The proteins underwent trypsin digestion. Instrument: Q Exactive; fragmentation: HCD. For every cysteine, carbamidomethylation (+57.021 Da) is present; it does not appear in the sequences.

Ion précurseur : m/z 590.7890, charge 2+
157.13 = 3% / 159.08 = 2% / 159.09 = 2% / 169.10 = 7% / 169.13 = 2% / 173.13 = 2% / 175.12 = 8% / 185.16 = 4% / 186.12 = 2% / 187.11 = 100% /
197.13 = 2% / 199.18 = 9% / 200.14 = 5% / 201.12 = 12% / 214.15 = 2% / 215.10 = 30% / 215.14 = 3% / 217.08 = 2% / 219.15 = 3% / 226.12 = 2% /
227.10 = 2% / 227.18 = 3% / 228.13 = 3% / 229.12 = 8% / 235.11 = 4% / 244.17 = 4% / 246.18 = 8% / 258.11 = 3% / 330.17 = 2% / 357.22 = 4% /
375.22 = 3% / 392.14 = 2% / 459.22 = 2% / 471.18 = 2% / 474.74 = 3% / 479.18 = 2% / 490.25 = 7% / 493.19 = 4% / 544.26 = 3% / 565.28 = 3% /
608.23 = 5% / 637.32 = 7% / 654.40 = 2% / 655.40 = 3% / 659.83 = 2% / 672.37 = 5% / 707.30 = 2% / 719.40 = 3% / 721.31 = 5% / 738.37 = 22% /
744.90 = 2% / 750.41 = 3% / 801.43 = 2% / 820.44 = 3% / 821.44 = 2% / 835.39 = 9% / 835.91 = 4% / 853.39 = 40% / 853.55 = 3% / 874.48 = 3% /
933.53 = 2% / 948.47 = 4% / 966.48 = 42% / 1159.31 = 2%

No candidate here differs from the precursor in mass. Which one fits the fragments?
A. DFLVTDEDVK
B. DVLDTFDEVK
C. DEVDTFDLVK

The answer is B.

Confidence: almost certain, 99%
Peak labels: {"187.11": "a2", "201.12": "LD-CO internal", "215.10": "b2", "217.08": "DT internal", "229.12": "LD internal", "246.18": "y2", "330.17": "LDT internal", "357.22": "y3-H2O", "375.22": "y3", "392.14": "FDE internal", "474.74": "y8-H2O++", "479.18": "DTFD internal", "490.25": "y4", "493.19": "TFDE internal", "544.26": "b5", "637.32": "y5", "738.37": "y6", "853.39": "y7", "948.47": "y8-H2O", "966.48": "y8"}